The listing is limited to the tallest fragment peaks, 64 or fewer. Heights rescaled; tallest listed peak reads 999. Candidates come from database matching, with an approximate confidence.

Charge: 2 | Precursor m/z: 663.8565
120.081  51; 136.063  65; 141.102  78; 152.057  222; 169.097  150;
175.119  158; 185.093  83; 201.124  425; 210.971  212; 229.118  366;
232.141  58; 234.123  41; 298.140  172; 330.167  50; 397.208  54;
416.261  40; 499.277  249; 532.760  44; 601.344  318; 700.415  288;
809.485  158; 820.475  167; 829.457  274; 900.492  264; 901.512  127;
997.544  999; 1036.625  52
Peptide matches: {"DLTPAEVGQIAGR": "99%"}
Modified residues: none
Molecular formula: C56H95N17O20
Theoretical neutral mass: 1325.6939 Da
Precursor error: +3.4 ppm
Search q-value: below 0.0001
Explained peaks:
120.081  51 "?"; 136.063  65 "?"; 141.102  78 "PA-CO internal"; 152.057  222 "?"; 169.097  150 "PA internal";
175.119  158 "y1+"; 185.093  83 "?"; 201.124  425 "a2+"; 210.971  212 "?"; 229.118  366 "b2+";
232.141  58 "y2+"; 234.123  41 "?"; 298.140  172 "PAE internal"; 330.167  50 "b3+"; 397.208  54 "PAEV internal";
416.261  40 "y4+"; 499.277  249 "y10++"; 532.760  44 "?"; 601.344  318 "y6+"; 700.415  288 "y7+";
809.485  158 "?"; 820.475  167 "?"; 829.457  274 "y8+"; 900.492  264 "y9+"; 901.512  127 "?";
997.544  999 "y10+"; 1036.625  52 "?"

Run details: The sample under study is from Brucella abortus. Experimental condition: strain: 104-M; material: cells. The protease used was trypsin. Data acquired on Q Exactive.